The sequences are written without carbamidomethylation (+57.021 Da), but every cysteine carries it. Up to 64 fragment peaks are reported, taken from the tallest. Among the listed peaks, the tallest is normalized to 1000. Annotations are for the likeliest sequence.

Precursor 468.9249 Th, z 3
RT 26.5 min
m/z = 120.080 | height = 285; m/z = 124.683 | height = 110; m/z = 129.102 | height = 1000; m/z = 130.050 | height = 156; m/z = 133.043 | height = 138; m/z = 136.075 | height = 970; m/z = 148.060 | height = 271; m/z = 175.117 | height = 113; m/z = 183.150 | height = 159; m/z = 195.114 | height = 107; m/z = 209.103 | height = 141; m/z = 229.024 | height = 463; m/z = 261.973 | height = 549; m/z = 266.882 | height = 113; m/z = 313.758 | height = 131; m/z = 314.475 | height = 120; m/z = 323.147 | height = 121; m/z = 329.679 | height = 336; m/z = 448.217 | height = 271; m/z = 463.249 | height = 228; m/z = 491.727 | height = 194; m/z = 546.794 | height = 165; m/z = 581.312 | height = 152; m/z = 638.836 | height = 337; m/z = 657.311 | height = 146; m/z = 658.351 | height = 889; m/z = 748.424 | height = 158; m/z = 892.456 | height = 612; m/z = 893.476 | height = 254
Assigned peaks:
- 175.117: y1
- 329.679: y6²⁺
- 448.217: y4
- 463.249: prec-NH3³⁺
- 546.794: y10²⁺
- 581.312: y11-H2O²⁺
- 638.836: y12²⁺
- 658.351: y6
- 892.456: y8
Putative peptide: KPSSLPHPLEGSR (0.99)
PTMs: none | Molecular formula: C61H101N19O19 | Monoisotopic mass: 1403.7521 Da | Share of listed intensity explained: 36% | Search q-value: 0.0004 | Protein match: Opioid growth factor receptor (OGFR, Q9NZT2) | Observed mass: 1403.753 Da | Order taken from the database: P2-S3, S4-L5, P6-H7, P8-L9, E10-S12

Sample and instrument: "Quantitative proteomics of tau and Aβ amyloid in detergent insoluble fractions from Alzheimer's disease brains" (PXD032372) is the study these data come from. The sample originates from Homo sapiens. Recorded for this sample: material: frontal cortex; clinical group: Alzheimer's disease. The protein sample was treated with Lys-N for digestion. The instrument in this experiment was Orbitrap Eclipse; ions were fragmented by HCD.